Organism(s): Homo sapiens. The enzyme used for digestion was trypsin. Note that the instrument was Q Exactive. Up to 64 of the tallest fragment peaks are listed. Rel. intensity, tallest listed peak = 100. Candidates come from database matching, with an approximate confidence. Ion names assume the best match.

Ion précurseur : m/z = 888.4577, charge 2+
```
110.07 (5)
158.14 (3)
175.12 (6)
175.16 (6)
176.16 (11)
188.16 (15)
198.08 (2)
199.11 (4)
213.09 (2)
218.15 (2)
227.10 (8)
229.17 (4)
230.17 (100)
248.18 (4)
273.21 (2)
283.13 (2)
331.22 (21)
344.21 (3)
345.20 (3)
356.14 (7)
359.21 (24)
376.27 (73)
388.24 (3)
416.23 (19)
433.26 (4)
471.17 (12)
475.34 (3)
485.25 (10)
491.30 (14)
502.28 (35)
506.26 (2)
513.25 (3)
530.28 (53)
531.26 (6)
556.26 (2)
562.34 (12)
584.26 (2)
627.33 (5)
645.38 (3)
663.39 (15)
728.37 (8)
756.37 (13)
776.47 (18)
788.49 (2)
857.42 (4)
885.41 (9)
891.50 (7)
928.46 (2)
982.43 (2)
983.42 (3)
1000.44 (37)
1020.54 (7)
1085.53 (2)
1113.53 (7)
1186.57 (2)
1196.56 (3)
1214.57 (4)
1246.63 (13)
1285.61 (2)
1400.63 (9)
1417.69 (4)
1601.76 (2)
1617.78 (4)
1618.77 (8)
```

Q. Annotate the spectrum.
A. y1 +K[TMT6plex] (376.27) | y2 +D (491.30) | y3 +A (562.34) | y4 +T (663.39) | y5 +L (776.47) | y6 +D (891.50) | y7 +E (1020.54) | y9 +PE (1246.63) | y11 +GN (1417.69) | b1 +[TMT6plex]-E (359.21) | b2 +G (416.23) | b3 +N (530.28) | b4 +P (627.33) | b5 +E (756.37) | b6 +E (885.41) | b7 +D (1000.44) | b8 +L (1113.53) | b9 +T (1214.57) | b10 +A (1285.61) | b11 +D (1400.63) | y4-H2O (645.38) | b3-NH3 (513.25) | b7-H2O (982.43) | b7-NH3 (983.42) | b9-H2O (1196.56) | a1 (331.22) | a2 (388.24) | a3 (502.28) | a5 (728.37) | a6 (857.42) | a8 (1085.53) | a9 (1186.57) | int PE-CO (199.11) | int PE (227.10) | int PEE (356.14) | int PEED (471.17) | int PEEDL (584.26) | intact tag (230.17)

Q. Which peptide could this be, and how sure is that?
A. [TMT6plex]-EGNPEEDLTADK[TMT6plex]
Conf.: very high, 99%

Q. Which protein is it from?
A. Macrophage-capping protein (CAPG, P40121), residues 232 to 243.

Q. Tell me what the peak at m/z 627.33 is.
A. The peak at m/z 627.33 comes from b4, that is, the first 4 residues (EGNP), charge 1+.

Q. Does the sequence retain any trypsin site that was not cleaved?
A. There are none.